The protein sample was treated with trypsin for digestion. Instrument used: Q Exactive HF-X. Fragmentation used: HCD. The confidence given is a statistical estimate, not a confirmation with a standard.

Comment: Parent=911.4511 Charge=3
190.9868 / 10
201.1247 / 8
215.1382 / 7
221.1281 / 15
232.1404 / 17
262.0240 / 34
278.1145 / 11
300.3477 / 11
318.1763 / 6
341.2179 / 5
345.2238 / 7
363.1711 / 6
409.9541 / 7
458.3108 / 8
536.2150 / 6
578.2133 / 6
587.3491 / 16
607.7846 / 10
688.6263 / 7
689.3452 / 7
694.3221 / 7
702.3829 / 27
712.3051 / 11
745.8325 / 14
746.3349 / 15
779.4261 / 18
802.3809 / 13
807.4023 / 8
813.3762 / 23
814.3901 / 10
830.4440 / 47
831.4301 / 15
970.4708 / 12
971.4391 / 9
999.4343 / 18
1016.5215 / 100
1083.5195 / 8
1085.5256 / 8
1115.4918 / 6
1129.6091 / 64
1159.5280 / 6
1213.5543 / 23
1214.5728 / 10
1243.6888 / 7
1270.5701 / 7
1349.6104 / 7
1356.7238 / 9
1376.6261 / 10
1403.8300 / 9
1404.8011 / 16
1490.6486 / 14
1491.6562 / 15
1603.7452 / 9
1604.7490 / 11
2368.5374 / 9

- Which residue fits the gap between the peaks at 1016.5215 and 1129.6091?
  The match is leucine or isoleucine (L/I): gap 113.0876, residue mass 113.0841.

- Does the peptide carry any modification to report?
  No, none.

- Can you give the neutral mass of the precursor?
  That works out to 2731.331 Da: (m/z − 1.00728) × 3.

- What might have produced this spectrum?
  ISQNNHIYNEYNILWQDELLGR 0.99

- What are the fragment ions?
  y2 (232.1404); y3 (345.2238); y4 (458.3108); y5 (587.3491); y6 (702.3829); y7 (830.4440); y8 (1016.5215); y9 (1129.6091); y11 (1356.7238); b2 (201.1247); b6 (694.3221); b7 (807.4023); b8 (970.4708); b10 (1213.5543); b11 (1376.6261); b12 (1490.6486); b12++ (745.8325); b13 (1603.7452); b13++ (802.3809); YN internal (278.1145); NIL internal (341.2179); b12++ M+1 (746.3349); b12 M+1 (1491.6562); b13 M+1 (1604.7490)

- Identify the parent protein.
  WD repeat-containing protein, putative (PF3D7_1228800, Q8I5D0), residues 2063 to 2084.

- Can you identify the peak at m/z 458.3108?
  m/z 458.3108 = y4; the last 4 residues (LLGR), charge 1+.

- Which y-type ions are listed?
  y2, y3, y4, y5, y6, y7, y8, y9 and y11.